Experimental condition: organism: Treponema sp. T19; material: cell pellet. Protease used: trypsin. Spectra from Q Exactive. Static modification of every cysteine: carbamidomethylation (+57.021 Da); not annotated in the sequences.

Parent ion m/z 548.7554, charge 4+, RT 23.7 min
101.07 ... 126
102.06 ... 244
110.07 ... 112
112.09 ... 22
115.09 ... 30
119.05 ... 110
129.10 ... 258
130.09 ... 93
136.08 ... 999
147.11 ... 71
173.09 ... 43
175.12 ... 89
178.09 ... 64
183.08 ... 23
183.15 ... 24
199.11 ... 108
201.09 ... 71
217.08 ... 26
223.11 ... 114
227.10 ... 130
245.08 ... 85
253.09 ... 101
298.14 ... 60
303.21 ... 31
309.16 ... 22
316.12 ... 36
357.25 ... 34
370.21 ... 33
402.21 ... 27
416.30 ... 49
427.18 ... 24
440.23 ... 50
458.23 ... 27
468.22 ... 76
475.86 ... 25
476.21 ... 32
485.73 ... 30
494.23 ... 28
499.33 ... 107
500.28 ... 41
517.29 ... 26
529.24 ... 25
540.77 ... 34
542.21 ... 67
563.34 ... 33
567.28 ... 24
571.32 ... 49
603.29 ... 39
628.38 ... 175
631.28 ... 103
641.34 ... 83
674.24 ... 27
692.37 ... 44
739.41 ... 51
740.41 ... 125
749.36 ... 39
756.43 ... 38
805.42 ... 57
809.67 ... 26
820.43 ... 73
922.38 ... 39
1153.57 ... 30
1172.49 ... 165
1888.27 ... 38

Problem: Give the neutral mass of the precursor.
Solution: 2190.992 Da; that is (m/z − 1.00728) times 4.

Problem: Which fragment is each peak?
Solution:
y1 +K	147.11
y2 +R	303.21
y3 +L	416.30
y4 +M[Oxidation]	563.34
y5 +E	692.37
y6 +Q	820.43
b4	494.23
b5 +H	631.28
b9++	529.24
b10 +D	1172.49
y1-H2O	129.10
y1-NH3	130.09
y4-CH4SO	499.33
y5-CH4SO	628.38
y6-NH3++	402.21
b4-H2O	476.21
a2	223.11
a5	603.29
int. PEA	298.14
int. AED	316.12
int. PEAE	427.18
int. SKDH	468.22
int. PEAED	542.21
Imm-Q	101.07
Imm-E	102.06
Imm-H	110.07
Imm-R-NH3	112.09
Imm-Y	136.08

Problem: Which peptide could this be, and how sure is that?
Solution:
* YSKDHPEAEDEAQEM[Oxidation]LRK (99%)